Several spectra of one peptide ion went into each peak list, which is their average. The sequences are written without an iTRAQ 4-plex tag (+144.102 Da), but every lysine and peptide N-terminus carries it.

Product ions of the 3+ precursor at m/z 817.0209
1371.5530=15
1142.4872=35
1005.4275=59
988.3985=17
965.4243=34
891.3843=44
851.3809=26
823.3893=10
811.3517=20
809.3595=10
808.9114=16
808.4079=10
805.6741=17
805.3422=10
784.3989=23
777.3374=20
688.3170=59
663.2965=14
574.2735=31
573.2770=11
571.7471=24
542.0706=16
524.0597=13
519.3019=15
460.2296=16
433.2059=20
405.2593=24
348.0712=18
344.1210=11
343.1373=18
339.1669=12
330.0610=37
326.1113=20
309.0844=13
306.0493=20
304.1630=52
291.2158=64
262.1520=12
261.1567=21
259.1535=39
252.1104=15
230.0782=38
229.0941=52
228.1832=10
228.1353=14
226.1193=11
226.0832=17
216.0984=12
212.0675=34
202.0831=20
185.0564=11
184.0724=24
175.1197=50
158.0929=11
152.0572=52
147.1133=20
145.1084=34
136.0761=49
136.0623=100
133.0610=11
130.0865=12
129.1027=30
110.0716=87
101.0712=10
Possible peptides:
- NSNNNYNLNDHNNNTEEER: high
Modifications: only the fixed ones | Theoretical neutral mass: 2448.0408 Da | Matched intensity: 57% | Bond coverage: 15 of 18
Peaks accounted for:
| m/z | ion |
|---|---|
| 110.0716 | immonium H |
| 688.3170 | b5 |
| 1005.4275 | y8 |
| 229.0941 | internal-NN |
| 304.1630 | y2 |
| 175.1197 | y1 |
| 136.0761 | immonium Y |
| 891.3843 | y7 |
| 259.1535 | b1 |
| 230.0782 | internal-ND |
| 1142.4872 | y9 |
| 965.4243 | b7 |
| 145.1084 | intact tag |
| 574.2735 | b4 |
| 851.3809 | b6 |
| 184.0724 | internal-SN-18 |
| 571.7471 | y9(2+) |
| 777.3374 | y6 |
| 811.3517 | prec-17(3+) |
| 202.0831 | internal-SN |
| 433.2059 | y3 |
| 343.1373 | internal-NNN |
| 988.3985 | y8-17 |
| 460.2296 | b3 |
| 1371.5530 | y11 |
| 252.1104 | internal-HN |
| 663.2965 | y5 |
| 228.1353 | internal-NL |
| 216.0984 | internal-NT |
| 158.0929 | y1-17 |
| 823.3893 | a6 |

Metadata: The sample was prepared from Plasmodium falciparum. These are HCD spectra.